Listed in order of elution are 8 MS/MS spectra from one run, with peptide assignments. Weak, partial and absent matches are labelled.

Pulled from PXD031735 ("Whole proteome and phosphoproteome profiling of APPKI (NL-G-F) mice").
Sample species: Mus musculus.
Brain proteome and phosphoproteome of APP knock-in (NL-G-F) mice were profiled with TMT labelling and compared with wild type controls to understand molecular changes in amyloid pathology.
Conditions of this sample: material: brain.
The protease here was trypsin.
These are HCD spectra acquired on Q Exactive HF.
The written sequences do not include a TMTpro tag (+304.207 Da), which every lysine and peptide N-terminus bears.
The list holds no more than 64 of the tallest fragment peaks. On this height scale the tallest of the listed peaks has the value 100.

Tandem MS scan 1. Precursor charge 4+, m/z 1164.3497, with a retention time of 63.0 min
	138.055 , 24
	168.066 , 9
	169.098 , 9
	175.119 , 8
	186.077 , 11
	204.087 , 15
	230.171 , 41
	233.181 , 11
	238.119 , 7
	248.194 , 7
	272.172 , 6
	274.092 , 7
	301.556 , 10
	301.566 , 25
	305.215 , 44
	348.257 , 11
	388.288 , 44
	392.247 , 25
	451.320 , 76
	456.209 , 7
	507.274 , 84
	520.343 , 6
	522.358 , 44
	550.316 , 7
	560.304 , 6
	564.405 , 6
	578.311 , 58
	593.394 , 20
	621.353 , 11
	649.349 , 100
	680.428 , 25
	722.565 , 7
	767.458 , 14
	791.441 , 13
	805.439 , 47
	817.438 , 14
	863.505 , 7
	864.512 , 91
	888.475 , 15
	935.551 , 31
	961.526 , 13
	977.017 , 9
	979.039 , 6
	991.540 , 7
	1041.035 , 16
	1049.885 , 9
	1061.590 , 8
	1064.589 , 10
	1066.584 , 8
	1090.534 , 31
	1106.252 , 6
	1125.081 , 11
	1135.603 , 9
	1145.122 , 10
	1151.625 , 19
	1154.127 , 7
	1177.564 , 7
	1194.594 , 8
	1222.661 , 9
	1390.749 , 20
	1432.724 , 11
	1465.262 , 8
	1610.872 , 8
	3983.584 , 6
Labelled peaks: 451.320 y(1)+ +K | 522.358 y(2)+ +A | 593.394 y(3)+ +A | 680.428 y(4)+ +S | 767.458 y(5)+ +S | 864.512 y(6)+ +P | 935.551 y(7)+ +A | 1064.589 y(8)+ +E | 1151.625 y(9)+ +S | 1222.661 y(10)+ +A | 1390.749 y(12)+ +PA | 392.247 b(1)+ +S | 507.274 b(2)+ +D | 578.311 b(3)+ +A | 649.349 b(4)+ +A | 817.438 b(6)+ +PA | 888.475 b(7)+ +A | 1090.534 b(9)+ +SD | 1177.564 b(10)+ +S | 805.439 b(11)++ +K | 1041.035 b(16)++ | 1125.081 b(18)++ +PA | 1061.590 y(16)-H3PO4++ | 560.304 b(3)-H2O+ | 550.316 a(3)+ | 621.353 a(4)+ | 169.098 internal-AP | 456.209 internal-PAASE | 520.343 internal-SK | 305.215 tag ion
Peptide: SDAAPAASDSKPSSAEPAPSSKET(ph)PAASEAPSSAAK isolated at M+2 (0.70); or SDAAPAASDSKPSSAEPAPSS(ph)KETPAASEAPSSAAK isolated at M+2 (0.25); or SDAAPAASDSKPSSAEPAPS(ph)SKETPAASEAPSSAAK isolated at M+2 (0.05)
Too few site-determining ions to place the modification firmly.

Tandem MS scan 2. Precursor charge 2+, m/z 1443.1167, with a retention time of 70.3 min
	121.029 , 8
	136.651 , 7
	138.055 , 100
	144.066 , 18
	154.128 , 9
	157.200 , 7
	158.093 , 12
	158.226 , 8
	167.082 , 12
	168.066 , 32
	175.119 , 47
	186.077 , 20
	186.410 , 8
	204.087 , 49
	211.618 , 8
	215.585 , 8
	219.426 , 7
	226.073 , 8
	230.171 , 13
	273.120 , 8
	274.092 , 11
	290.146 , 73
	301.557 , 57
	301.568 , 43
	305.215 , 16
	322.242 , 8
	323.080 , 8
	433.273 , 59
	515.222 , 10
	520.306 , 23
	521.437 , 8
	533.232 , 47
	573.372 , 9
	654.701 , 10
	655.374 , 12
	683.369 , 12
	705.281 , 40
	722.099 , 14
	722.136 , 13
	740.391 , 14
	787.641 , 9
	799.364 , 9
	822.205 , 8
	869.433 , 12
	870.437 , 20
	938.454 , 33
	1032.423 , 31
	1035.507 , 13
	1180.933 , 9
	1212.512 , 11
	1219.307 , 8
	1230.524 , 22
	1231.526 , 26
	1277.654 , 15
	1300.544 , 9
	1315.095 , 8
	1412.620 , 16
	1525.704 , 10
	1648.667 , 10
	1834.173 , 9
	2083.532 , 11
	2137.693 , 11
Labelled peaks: 175.119 y(1)+ +R | 290.146 y(2)+ +D | 533.232 y(4)+ +QD | 705.281 y(6)+ +GD | 1032.423 y(9)+ +PTE | 1230.524 y(11)+ +PT | 433.273 b(1)+ +Q | 520.306 b(2)+ +S | 683.369 b(3)+ +Y | 740.391 b(4)+ +G | 869.433 b(5)+ +E | 158.093 y(1)-NH3+ | 273.120 y(2)-NH3+ | 515.222 y(4)-H2O+ | 1212.512 y(11)-H2O+ | 1412.620 y(13)-H3PO4+ | 1525.704 y(14)-H3PO4+ | 938.454 b(6)-H3PO4+ | 1035.507 b(7)-H3PO4+ | 655.374 a(3)+ | 305.215 tag ion | 870.437 b(5)+ 13C | 1231.526 y(11)+ 13C
Peptide: QSYGES(ph)PQLLS(ph)PTPTEGDQDDR isolated at M+1 (0.85); or QSYGES(ph)PQ(deam)LLS(ph)PTPTEGDQDDR (0.10)
Deamidation and a 13C precursor both add about 1 Da.
Elemental formula: C108[13C]7H181N29[15N]2O51P2
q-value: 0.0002

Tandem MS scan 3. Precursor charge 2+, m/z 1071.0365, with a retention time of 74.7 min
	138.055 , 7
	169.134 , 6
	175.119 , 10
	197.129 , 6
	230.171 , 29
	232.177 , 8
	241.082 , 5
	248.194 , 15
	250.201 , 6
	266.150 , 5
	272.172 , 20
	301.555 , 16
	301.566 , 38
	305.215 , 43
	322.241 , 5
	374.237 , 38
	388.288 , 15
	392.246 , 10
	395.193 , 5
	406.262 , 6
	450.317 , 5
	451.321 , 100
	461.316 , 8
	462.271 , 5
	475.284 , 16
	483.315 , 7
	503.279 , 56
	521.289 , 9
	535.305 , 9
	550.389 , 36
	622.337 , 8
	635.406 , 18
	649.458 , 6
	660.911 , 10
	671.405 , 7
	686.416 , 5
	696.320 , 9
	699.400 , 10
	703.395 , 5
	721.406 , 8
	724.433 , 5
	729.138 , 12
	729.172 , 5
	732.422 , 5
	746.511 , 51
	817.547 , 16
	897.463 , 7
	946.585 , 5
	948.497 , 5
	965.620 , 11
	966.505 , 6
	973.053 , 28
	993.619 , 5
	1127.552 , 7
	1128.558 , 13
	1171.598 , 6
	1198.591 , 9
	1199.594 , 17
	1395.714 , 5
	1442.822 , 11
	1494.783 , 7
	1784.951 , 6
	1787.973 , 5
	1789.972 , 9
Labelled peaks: 451.321 y(1)+ +K | 550.389 y(2)+ +V | 649.458 y(3)+ +V | 746.511 y(4)+ +P | 817.547 y(5)+ +A | 946.585 y(6)+ +E | 503.279 b(2)-H3PO4+ | 699.400 b(4)-H3PO4+ | 305.215 tag ion
Peptide: S(ph)EPVS(ph)ETEAPVVK isolated at M+1 (0.50); or SEPVS(ph)ET(ph)EAPVVK isolated at M+1 (0.20); or S(ph)EPVSET(ph)EAPVVK isolated at M+1 (0.20)
Too few site-determining ions to place the modification firmly.

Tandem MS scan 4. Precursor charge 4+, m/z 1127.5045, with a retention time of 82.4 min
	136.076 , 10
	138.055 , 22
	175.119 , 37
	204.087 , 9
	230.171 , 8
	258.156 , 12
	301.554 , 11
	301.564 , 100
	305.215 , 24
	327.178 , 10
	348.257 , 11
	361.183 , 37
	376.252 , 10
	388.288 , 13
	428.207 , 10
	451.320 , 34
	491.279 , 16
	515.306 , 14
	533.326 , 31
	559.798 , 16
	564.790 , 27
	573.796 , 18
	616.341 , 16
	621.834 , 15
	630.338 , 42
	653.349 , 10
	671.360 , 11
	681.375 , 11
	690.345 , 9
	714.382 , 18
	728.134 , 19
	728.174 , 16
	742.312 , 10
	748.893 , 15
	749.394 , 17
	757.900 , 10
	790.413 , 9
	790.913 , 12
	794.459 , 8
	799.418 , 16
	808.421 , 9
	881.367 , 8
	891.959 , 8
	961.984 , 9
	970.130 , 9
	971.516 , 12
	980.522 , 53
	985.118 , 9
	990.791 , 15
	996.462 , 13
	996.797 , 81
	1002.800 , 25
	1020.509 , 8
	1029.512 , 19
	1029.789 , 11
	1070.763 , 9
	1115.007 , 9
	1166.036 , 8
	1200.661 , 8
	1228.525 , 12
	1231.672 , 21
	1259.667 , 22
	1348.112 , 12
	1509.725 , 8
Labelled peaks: 175.119 y(1)+ +R | 515.306 y(4)+ +PSR | 258.156 y(4)++ | 573.796 b(8)++ | 1259.667 b(9)+ +L | 630.338 b(9)++ | 714.382 b(11)++ +PA | 757.900 b(12)++ +S | 808.421 b(13)++ +T | 671.360 y(6)-H3PO4+ | 564.790 b(8)-H2O++ | 748.893 b(12)-H2O++ | 799.418 b(13)-H2O++ | 891.959 b(15)-NH3++ | 1231.672 a(9)+ | 136.076 imm Y | 305.215 tag ion | 749.394 b(12)-H2O++ 13C
Peptide: SRGEHSSTLPASTPSYTSGTSPTSLS(ph)SLEEDSDSS(ph)PSRR isolated at M+2 (0.20); or SRGEHSSTLPASTPSYTSGTSPTSLSS(ph)LEEDSDSS(ph)PSRR isolated at M+2 (0.20)
Too few site-determining ions to place the modification firmly.

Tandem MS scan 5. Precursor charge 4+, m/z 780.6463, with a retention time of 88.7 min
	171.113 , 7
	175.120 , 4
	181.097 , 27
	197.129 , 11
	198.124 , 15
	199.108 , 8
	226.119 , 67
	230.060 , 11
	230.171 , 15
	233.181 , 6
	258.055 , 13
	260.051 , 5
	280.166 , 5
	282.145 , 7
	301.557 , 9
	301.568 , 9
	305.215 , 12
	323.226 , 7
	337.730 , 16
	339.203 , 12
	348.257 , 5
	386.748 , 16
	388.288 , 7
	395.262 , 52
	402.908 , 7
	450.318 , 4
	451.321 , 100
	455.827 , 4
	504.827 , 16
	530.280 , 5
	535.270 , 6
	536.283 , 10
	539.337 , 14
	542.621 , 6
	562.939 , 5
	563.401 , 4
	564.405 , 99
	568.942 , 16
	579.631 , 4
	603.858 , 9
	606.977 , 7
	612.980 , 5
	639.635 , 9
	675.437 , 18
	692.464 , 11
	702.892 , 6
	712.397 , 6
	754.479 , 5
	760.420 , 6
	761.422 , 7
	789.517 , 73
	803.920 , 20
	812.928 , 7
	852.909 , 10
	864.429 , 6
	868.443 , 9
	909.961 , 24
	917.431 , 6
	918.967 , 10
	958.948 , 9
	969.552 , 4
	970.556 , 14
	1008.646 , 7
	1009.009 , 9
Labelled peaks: 451.321 y(1)+ +K | 564.405 y(2)+ +L | 692.464 y(3)+ +Q | 789.517 y(4)+ +P | 395.262 y(4)++ | 1008.646 b(3)+ +KRD | 504.827 b(3)++ | 675.437 y(3)-NH3+ | 386.748 y(4)-NH3++ | 539.337 b(4)-H3PO4++ | 603.858 b(5)-H3PO4++ | 852.909 b(9)-H3PO4++ | 917.431 b(10)-H3PO4++ | 171.113 internal-TP-CO | 181.097 internal-TP-H2O | 197.129 internal-VP | 198.124 internal-PQ-CO | 199.108 internal-TP | 226.119 internal-PQ | 339.203 internal-PQL | 305.215 tag ion
Peptide: KRDS(ph)ES(ph)ESDETPTVPQLK isolated at M+1 (0.40); or KRDS(ph)ESES(ph)DETPTVPQLK isolated at M+1 (0.40); or KRDS(ph)ESESDET(ph)PTVPQLK isolated at M+1 (0.10)
Too few site-determining ions to place the modification firmly.

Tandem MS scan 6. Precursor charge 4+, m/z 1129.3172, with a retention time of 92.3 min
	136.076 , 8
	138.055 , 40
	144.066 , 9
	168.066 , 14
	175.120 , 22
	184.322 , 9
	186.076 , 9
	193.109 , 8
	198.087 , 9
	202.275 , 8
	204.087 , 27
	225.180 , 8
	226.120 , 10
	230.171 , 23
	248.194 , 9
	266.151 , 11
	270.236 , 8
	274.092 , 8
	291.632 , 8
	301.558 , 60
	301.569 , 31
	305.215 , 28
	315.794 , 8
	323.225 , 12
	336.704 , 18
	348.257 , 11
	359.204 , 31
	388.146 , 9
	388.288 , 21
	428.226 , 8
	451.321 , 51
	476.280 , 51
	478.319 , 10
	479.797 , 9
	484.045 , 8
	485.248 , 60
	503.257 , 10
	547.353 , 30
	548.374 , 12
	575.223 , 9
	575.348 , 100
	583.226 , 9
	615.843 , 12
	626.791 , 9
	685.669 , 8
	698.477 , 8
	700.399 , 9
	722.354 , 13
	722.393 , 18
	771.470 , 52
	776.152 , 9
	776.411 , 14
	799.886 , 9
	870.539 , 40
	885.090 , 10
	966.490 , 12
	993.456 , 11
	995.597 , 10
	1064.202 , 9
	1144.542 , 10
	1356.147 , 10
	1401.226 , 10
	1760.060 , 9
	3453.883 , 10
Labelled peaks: 175.120 y(1)+ +R | 359.204 y(3)+ +PS | 583.226 y(5)+ +GS(ph) | 1356.147 y(19)++ | 476.280 b(2)+ +GN | 575.348 b(3)+ +V | 771.470 b(5)+ +PV | 870.539 b(6)+ +V | 428.226 y(4)-H3PO4+ | 485.248 y(5)-H3PO4+ | 547.353 a(3)+ | 136.076 imm Y | 305.215 tag ion
Peptide: GNVPVVLNNPYSENEQS(ph)PASGKQSPTKNGS(ph)PSR isolated at M+2 (0.30); or GNVPVVLNNPYSENEQSPASGKQS(ph)PTKNGS(ph)PSR isolated at M+2 (0.25); or GNVPVVLNNPYSENEQSPAS(ph)GKQSPTKNGS(ph)PSR isolated at M+2 (0.10); or GNVPVVLNNPYSENEQSPASGKQSPT(ph)KNGS(ph)PSR isolated at M+2 (0.10)
Too few site-determining ions to place the modification firmly.

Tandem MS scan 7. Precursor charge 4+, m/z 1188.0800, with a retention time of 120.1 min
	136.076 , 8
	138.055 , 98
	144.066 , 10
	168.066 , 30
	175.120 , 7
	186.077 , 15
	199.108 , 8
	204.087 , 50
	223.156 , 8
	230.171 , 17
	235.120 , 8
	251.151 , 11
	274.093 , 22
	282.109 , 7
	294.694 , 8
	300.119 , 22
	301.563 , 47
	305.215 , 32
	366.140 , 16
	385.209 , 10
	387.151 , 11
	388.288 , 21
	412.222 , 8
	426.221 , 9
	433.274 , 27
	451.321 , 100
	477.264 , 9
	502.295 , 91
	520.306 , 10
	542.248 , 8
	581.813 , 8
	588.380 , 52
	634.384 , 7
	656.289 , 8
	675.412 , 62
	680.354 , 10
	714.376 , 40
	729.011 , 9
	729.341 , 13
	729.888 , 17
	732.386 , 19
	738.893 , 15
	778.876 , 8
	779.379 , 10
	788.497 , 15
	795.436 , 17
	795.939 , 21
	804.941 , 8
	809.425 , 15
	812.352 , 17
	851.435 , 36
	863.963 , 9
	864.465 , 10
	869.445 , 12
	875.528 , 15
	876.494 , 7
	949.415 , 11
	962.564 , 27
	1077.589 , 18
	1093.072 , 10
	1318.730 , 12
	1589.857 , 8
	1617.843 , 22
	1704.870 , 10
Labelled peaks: 451.321 y(1)+ +K | 588.380 y(2)+ +H | 294.694 y(2)++ | 675.412 y(3)+ +S | 788.497 y(4)+ +L | 875.528 y(5)+ +S | 962.564 y(6)+ +S | 1077.589 y(7)+ +D | 1318.730 y(9)+ +IQ | 1617.843 y(12)+ +PSD | 809.425 y(12)++ | 1704.870 y(13)+ +S | 433.274 b(1)+ +Q | 812.352 b(4)+ +S(ph)PD | 949.415 b(5)+ +H | 680.354 b(16)+++ | 502.295 b(2)-H3PO4+ | 714.376 b(4)-H3PO4+ | 851.435 b(5)-H3PO4+ | 426.221 b(5)-H3PO4++ | 581.813 b(8)-H3PO4++ | 729.341 b(11)-H2O++ | 738.893 b(12)-H3PO4++ | 778.876 b(12)-H2O++ | 1589.857 b(13)-H3PO4+ | 795.436 b(13)-H3PO4++ | 863.963 b(14)-H3PO4++ | 199.108 internal-PT | 223.156 internal-LH-CO | 235.120 internal-HP | 251.151 internal-LH | 282.109 internal-PSD-H2O | 300.119 internal-PSD | 387.151 internal-SPSD | 542.248 internal-PTEVD | 656.289 internal-PSDIQD | 136.076 imm Y | 305.215 tag ion | 779.379 b(12)-H2O++ 13C | 795.939 b(13)-H3PO4++ 13C | 864.465 b(14)-H3PO4++ 13C
Peptide: QS(ph)PDHPTLGASVLHITENGPTEVDYSPSDIQDSSLSHK isolated at M+2 (0.99)
Elemental formula: C189[13C]14H319N50[15N]4O74P

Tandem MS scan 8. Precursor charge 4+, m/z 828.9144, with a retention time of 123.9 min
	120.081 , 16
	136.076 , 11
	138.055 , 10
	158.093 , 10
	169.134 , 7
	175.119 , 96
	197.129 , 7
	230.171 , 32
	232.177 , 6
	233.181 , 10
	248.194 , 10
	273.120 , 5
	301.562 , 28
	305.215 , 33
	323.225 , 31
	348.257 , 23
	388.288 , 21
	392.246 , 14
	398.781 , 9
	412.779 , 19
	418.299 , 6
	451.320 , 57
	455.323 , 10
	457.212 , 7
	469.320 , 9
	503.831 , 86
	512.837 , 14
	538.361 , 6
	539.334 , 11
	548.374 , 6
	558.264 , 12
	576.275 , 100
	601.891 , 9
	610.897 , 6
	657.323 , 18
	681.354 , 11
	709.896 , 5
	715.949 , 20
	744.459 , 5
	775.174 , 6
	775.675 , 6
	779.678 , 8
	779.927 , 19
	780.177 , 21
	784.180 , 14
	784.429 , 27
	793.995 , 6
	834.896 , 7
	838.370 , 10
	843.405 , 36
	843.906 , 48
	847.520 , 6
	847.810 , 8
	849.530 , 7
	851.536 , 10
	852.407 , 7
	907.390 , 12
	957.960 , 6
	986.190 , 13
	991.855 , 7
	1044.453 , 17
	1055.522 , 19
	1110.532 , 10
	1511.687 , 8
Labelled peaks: 175.119 y(1)+ +R | 576.275 y(6)+ | 838.370 y(8)+ +FD | 392.246 b(1)+ +S | 412.779 b(2)++ +K | 469.320 b(3)++ +L | 158.093 y(1)-NH3+ | 273.120 y(2)-NH3+ | 558.264 y(6)-H2O+ | 907.390 y(9)-H3PO4+ | 1044.453 y(10)-H3PO4+ | 657.323 y(12)-H3PO4++ | 843.405 y(16)-H3PO4++ | 1055.522 y(20)-H3PO4++ | 503.831 b(4)-H3PO4++ | 601.891 b(6)-H3PO4++ | 715.949 b(8)-H3PO4++ | 744.459 b(9)-H3PO4++ | 793.995 b(10)-H3PO4++ | 169.134 internal-PV-CO | 197.129 internal-PV | 120.081 imm F | 305.215 tag ion | 843.906 y(16)-H3PO4++ 13C
Peptide: SKLS(ph)PVLDGVSELRHS(ph)FDGSAADR isolated at M+1 (0.99)
Elemental formula: C124[13C]14H227N35[15N]4O50P2